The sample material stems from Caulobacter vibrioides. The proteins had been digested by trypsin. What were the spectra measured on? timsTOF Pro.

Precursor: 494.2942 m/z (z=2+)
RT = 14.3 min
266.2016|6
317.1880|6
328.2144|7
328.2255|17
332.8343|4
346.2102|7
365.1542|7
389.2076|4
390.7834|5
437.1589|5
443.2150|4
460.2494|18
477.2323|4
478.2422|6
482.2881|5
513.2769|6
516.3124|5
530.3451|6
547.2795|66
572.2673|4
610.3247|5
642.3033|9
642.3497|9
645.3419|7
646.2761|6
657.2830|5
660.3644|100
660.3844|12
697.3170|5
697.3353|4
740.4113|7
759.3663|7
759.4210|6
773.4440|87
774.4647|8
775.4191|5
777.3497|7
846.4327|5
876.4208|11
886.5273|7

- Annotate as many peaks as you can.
  y7 (660.36), y8 (773.44), y6 (547.28), y5 (460.25), b3 (328.23), y7-H2O (642.35), y9 (886.53), y4 (389.21), y5-NH3 (443.22)

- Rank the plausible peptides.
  {"TLILSAGQGK": "99%"}